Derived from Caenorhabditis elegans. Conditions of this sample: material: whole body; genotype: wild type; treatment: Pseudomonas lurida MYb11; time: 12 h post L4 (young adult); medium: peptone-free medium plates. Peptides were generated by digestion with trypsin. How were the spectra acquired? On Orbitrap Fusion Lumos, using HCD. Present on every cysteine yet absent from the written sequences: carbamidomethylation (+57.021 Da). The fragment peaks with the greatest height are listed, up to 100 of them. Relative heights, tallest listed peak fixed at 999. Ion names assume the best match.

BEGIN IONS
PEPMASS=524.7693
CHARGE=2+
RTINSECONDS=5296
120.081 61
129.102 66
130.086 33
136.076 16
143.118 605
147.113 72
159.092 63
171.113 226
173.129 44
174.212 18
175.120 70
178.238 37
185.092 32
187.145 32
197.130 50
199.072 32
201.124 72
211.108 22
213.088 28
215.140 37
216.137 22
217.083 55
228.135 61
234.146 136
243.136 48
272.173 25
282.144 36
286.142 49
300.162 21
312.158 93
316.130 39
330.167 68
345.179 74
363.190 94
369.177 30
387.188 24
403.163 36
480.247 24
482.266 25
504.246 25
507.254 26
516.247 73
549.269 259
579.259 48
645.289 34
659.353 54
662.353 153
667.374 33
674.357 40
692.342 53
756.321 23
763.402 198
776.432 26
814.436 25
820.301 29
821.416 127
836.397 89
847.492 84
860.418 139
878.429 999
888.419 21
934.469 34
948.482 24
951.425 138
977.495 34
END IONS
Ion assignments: y1 at 147.113 | y2 at 234.146 | y3 at 363.190 | y4 at 549.269 | y5 at 662.353 | y6 at 763.402 | y7 at 878.429 | y8 at 977.495 | b2 at 171.113 | b3 at 286.142 | b4 at 387.188 | y1-18 at 129.102 | y1-17 at 130.086 | y2-18 at 216.137 | y3-18 at 345.179 | y7-18 at 860.418 | y8-18^2 at 480.247 | b4-18 at 369.177 | b5-18 at 482.266 | a2 at 143.118 | int. TL-28 at 187.145 | int. TL-18 at 197.130 | int. DT-18 at 199.072 | int. TL at 215.140 | int. DT at 217.083 | int. DTL-18 at 312.158 | int. WE at 316.130 | int. DTL at 330.167 | int. WES at 403.163 | int. DTLW at 516.247 | W immonium at 159.092
Candidate sequences:
* AVDTLWESK (confidence 99%)
Mass error: +0.4 ppm; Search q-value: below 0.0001; Protein match: Translocation protein SEC62 (sec-62, Q18093); Location: 52-60; Neutral mass: 1047.524 Da; Order not fixed by the main ion series: none